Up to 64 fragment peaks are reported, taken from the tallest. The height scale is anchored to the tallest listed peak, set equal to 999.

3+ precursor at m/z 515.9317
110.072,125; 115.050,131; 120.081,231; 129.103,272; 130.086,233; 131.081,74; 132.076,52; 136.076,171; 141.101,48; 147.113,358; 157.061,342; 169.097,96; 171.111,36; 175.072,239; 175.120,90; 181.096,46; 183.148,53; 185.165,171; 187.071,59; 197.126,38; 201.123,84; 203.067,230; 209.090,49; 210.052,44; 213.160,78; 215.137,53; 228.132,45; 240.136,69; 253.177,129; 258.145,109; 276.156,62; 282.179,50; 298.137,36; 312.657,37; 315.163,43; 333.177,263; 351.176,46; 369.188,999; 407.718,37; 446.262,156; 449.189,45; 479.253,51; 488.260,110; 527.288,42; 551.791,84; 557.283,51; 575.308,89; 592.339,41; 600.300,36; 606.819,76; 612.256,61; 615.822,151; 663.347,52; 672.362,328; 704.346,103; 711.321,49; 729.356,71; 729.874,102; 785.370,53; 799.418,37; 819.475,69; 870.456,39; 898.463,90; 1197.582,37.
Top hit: SDLQRELEELGEK
How sure: 0.99
Also possible: n/a
Explained intensity: 41%
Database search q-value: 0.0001
Protein's organism: Caenorhabditis elegans
Order taken from the database: R5-E6
Assigned peaks:
110.072,125 (?); 115.050,131 (?); 120.081,231 (?); 129.103,272 (y1-H2O); 130.086,233 (y1-NH3); 131.081,74 (?); 132.076,52 (?); 136.076,171 (?); 141.101,48 (?); 147.113,358 (y1); 157.061,342 (?); 169.097,96 (?); 171.111,36 (?); 175.072,239 (a2); 175.120,90 (?); 181.096,46 (?); 183.148,53 (?); 185.165,171 (?); 187.071,59 (?); 197.126,38 (?); 201.123,84 (?); 203.067,230 (b2); 209.090,49 (?); 210.052,44 (?); 213.160,78 (?); 215.137,53 (?); 228.132,45 (?); 240.136,69 (?); 253.177,129 (?); 258.145,109 (y2-H2O); 276.156,62 (y2); 282.179,50 (?); 298.137,36 (b3-H2O); 312.657,37 (?); 315.163,43 (y3-H2O); 333.177,263 (y3); 351.176,46 (?); 369.188,999 (?); 407.718,37 (?); 446.262,156 (y4); 449.189,45 (?); 479.253,51 (?); 488.260,110 (?); 527.288,42 (?); 551.791,84 (y9(2+)); 557.283,51 (?); 575.308,89 (y5); 592.339,41 (?); 600.300,36 (?); 606.819,76 (y10-H2O(2+)); 612.256,61 (?); 615.822,151 (y10(2+)); 663.347,52 (?); 672.362,328 (y11(2+)); 704.346,103 (y6); 711.321,49 (?); 729.356,71 (b6); 729.874,102 (y12(2+)); 785.370,53 (?); 799.418,37 (y7-H2O); 819.475,69 (?); 870.456,39 (?); 898.463,90 (?); 1197.582,37 (?).

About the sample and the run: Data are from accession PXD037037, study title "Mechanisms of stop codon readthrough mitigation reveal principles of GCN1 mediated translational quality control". Species listed for the study: Caenorhabditis elegans and Homo sapiens. Proteins were proteolysed with trypsin. MS/MS on Q Exactive HF, fragmentation by HCD.